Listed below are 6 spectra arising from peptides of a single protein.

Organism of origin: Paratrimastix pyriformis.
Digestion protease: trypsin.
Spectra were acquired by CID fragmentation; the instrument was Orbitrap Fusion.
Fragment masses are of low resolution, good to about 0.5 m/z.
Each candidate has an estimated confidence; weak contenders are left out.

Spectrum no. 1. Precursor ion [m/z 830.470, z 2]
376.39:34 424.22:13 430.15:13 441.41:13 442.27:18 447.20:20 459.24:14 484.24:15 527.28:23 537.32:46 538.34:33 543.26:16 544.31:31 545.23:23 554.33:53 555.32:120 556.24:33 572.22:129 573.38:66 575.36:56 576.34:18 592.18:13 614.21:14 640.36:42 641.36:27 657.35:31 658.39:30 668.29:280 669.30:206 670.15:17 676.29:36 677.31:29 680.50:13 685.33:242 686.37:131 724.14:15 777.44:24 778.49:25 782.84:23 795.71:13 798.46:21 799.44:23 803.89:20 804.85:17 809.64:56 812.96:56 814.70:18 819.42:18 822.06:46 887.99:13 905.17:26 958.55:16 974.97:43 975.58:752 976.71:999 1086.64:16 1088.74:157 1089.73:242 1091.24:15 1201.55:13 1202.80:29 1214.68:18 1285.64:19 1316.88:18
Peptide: AAAMNIIPTTTGAAK[+229.1629]
Match probability: 99%
Peak identities:
- y1, 376.39
- y2, 447.20
- a6, 544.31
- b6-H2O, 554.33
- b6-NH3, 555.32
- b6-NH3 isotope, 556.24
- b6, 572.22
- y4, 575.36
- y4 isotope, 576.34
- a7, 657.35
- b7-NH3, 668.29
- y5, 676.29
- b7, 685.33
- b7 isotope, 686.37
- y6, 777.44
- y8, 975.58
- y9, 1088.74

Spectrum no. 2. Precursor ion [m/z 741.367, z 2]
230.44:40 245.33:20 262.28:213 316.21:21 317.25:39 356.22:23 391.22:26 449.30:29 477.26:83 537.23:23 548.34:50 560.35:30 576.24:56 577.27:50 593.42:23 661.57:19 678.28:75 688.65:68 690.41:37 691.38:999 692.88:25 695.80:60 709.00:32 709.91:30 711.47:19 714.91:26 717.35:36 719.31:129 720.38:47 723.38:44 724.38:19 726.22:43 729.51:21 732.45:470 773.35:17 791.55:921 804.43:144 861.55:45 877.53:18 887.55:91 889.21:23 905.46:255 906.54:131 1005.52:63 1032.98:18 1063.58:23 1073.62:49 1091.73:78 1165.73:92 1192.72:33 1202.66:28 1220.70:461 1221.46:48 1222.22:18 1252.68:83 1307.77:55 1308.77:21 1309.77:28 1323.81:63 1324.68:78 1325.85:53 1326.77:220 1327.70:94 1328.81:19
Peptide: [+229.1629]-SC[+57.0215]VDLTWESR
Match probability: 99%
Peak identities:
- y2-NH3, 245.33
- y2, 262.28
- b1, 317.25
- y3, 391.22
- a2, 449.30
- b2, 477.26
- a3, 548.34
- y4-NH3, 560.35
- b3, 576.24
- y5, 678.28
- b4, 691.38
- parent-H2O++, 732.45
- y6, 791.55
- b5, 804.43
- b6-H2O, 887.55
- b6, 905.46
- y8, 1005.52
- a7, 1063.58
- b7-H2O, 1073.62
- b7, 1091.73
- y9, 1165.73
- a8, 1192.72
- b8-H2O, 1202.66
- b8, 1220.70
- b9, 1307.77
- b9 isotope, 1308.77

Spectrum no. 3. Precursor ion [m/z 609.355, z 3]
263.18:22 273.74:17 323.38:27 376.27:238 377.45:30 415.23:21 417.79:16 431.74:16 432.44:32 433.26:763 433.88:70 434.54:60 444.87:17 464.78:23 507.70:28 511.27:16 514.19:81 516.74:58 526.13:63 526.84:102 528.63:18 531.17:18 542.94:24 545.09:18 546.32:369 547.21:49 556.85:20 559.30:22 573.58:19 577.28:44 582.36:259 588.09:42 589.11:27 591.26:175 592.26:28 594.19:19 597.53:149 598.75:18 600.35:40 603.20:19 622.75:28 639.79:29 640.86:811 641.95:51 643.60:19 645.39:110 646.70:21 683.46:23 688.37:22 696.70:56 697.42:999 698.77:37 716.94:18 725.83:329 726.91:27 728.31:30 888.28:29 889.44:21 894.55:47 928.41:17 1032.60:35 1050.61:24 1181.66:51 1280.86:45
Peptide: [+229.1629]-SIFDGLSTMVIGK[+229.1629]
Match probability: 99%
Peak identities:
- y4++, 323.38
- y1, 376.27
- y1 isotope, 377.45
- y2-H2O, 415.23
- y2, 433.26
- b8-H2O++, 516.74
- y3, 546.32
- y3 isotope, 547.21
- b3, 577.28
- b9-H2O++, 582.36
- b9++, 591.26
- b10++, 640.86
- y4, 645.39
- b11-H2O++, 688.37
- b11++, 697.42
- y11++, 698.77
- b12++, 725.83
- b8-H2O, 1032.60
- b8, 1050.61
- b9, 1181.66

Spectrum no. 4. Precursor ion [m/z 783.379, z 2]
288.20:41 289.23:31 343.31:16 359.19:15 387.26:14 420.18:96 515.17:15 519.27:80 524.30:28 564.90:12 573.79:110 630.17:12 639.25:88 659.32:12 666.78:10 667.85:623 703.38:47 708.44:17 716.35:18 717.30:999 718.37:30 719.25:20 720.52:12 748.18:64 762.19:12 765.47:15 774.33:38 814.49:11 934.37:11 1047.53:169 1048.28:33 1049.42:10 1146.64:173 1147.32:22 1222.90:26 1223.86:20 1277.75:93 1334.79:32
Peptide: [+229.1629]-DVC[+57.0215]DNTIVMGVN
Match probability: 99%
Peak identities:
- y3, 289.23
- y4, 420.18
- y5, 519.27
- parent-H2O++, 774.33
- b7, 1047.53
- b8, 1146.64
- b9, 1277.75
- b10, 1334.79

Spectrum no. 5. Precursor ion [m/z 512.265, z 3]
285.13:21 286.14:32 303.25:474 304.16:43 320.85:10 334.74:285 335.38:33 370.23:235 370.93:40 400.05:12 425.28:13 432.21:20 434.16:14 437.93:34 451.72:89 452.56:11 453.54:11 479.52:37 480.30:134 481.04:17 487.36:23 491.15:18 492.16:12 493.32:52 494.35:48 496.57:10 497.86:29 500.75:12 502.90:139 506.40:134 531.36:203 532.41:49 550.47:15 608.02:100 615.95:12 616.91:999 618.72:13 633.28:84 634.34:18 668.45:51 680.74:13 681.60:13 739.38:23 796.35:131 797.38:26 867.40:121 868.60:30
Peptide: [+229.1629]-TTVHAYTNDQR
Match probability: 99%
Peak identities:
- y2-H2O, 285.13
- y2-NH3, 286.14
- y2, 303.25
- b4++, 334.74
- b5++, 370.23
- b2, 432.21
- b6++, 451.72
- b7-H2O++, 493.32
- y8++, 502.90
- parent-H2O+++, 506.40
- b3, 531.36
- b9-H2O++, 608.02
- b9++, 616.91
- y5, 633.28
- y5 isotope, 634.34
- b4, 668.45
- b5, 739.38
- y6, 796.35
- y6 isotope, 797.38
- y7, 867.40

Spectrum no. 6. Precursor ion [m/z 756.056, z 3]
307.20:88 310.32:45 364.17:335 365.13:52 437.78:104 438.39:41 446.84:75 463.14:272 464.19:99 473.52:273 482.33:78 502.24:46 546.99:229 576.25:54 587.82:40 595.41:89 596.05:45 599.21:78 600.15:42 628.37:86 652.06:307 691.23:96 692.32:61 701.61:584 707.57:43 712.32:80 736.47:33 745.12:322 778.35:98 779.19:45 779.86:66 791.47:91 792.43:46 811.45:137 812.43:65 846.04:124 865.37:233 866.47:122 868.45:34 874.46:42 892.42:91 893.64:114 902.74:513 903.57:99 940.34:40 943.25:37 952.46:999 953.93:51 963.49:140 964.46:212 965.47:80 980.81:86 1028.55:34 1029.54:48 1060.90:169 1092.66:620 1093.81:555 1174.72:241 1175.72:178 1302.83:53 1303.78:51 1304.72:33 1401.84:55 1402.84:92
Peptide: [+229.1629]-GILDYTAEPIVSSDIVGC[+57.0215]Q
Match probability: 99%
Peak identities:
- y2, 307.20
- y3, 364.17
- y3 isotope, 365.13
- y4, 463.14
- y4 isotope, 464.19
- b8++, 546.99
- y5, 576.25
- b9++, 595.41
- b4, 628.37
- b10++, 652.06
- y6, 691.23
- b11++, 701.61
- b12++, 745.12
- y7, 778.35
- y7 isotope, 779.19
- b5, 791.47
- b5 isotope, 792.43
- b14++, 846.04
- y8, 865.37
- y8 isotope, 866.47
- y16-H2O++, 868.45
- b6-H2O, 874.46
- b6, 892.42
- b15-H2O++, 893.64
- b15++, 902.74
- b16++, 952.46
- b7, 963.49
- y9, 964.46
- y9 isotope, 965.47
- b17++, 980.81
- b18++, 1060.90
- b8, 1092.66
- y11, 1174.72
- y11 isotope, 1175.72
- b10, 1302.83
- b11, 1401.84

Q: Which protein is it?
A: Glyceraldehyde-3-phosphate dehydrogenase (GAPDH3, A0SNX1).

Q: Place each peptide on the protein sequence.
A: DVCDNTIVMGVN (140-151), TTVHAYTNDQR (191-201), AAAMNIIPTTTGAAK (215-229), SCVDLTWESR (255-264), GILDYTAEPIVSSDIVGCQ (286-304), SIFDGLSTMVIGK (307-319).

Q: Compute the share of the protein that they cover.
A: 80 of 351 residues; coverage 23%.